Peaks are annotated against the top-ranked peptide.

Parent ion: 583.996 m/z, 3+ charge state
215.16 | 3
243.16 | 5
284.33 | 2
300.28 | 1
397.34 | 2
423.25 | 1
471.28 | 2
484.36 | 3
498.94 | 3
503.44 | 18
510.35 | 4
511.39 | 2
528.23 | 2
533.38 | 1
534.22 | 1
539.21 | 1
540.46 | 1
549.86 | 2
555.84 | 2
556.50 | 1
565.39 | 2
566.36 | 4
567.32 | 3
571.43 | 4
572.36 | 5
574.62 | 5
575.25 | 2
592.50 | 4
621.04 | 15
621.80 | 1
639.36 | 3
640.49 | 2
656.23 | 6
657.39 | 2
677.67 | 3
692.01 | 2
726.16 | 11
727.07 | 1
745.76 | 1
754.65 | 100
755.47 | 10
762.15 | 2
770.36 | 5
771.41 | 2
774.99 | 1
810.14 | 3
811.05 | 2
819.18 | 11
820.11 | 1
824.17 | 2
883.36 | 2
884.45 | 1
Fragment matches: 592.50 is y10++; 621.04 is y11++; 677.67 is y12++; 726.16 is y13++; 754.65 is y14++; 503.44 is y14+++; 819.18 is y15++; 243.16 is b2; 397.34 is b4; 510.35 is b5; 770.36 is y6-NH3; 215.16 is a2; 511.39 is b5 isotope; 771.41 is y6-NH3 isotope
Candidates, best first:
1) IEGPIGPGELIEKLER [90%]
Chemical formula: C78H132N20O25; Matched intensity: 67%; Order not shown by the fragments: P7-R16

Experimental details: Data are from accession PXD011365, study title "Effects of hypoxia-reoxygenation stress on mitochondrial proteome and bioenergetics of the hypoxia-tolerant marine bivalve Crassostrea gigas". The sample was taken from Magallana gigas. Recorded for this sample: material: gill mitochondria; extract: phosphoprotein-enriched mitochondrial proteins. Peptides were produced with trypsin as the protease. The fragment scans are low resolution (about ±0.5 m/z).